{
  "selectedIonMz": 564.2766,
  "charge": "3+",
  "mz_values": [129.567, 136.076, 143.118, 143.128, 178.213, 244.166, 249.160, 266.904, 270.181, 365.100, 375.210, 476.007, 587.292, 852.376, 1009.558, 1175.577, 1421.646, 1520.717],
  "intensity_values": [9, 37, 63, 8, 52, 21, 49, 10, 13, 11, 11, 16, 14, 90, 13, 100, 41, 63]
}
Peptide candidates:
  GLVMDHGTRHPDMPK	90%
Modifications: none | Chemical formula: C71H115N23O21S2 | Calculated monoisotopic mass: 1689.8079 Da | Mass error: +0.0 ppm | Share of listed intensity explained: 53% | Backbone bonds with an ion: 6 of 14 | Taxon: Trichoplusia ni | Measured neutral mass: 1689.808 Da | Residues whose order the peaks leave open: G1-L2, M4-D5, H6-H10, P11-D12, P14-K15
Explained peaks: y2 at 244.166 | y3 at 375.210 | y5 at 587.292 | y10 at 1175.577 | y12 at 1421.646 | y13 at 1520.717 | b3 at 270.181 | a2 at 143.118

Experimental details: Species in the dataset: Spodoptera frugiperda and Trichoplusia ni. The digestion used trypsin. Fragment peaks have been charge-reduced to 1+ wherever their charge could be determined.